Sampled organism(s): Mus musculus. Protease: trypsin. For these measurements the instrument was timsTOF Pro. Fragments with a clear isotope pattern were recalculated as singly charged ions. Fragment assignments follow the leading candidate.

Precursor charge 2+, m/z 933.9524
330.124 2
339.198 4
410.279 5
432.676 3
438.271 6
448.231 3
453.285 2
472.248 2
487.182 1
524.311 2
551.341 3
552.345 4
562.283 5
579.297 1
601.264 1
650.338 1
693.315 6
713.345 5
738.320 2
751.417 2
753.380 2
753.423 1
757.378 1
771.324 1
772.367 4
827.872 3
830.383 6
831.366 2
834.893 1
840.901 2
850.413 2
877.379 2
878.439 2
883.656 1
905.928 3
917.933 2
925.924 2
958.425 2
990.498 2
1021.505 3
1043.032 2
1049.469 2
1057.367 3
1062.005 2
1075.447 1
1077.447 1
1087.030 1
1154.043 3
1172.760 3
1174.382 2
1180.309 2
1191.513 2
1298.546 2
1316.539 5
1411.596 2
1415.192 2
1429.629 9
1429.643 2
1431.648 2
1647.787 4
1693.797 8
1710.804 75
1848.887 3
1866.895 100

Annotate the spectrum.
y3 448.231, y4 562.283, y5 693.315, y6 830.383, y7 958.425, y10 1316.539, y11 1429.629, y14 1710.804, b5 438.271, y10-H2O 1298.546, y11-H2O 1411.596, y14-NH3 1693.797, a5 410.279, parent 1866.895, internal PALIE 524.311

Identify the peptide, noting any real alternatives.
GVPALIENDQHMNC[+57.0215]IR, probability 99%

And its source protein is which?
Glycogen debranching enzyme (Agl, F8VPN4), residues 270 to 285.

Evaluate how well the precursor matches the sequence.
theoretical_mz=933.9511; error=+1.4 ppm.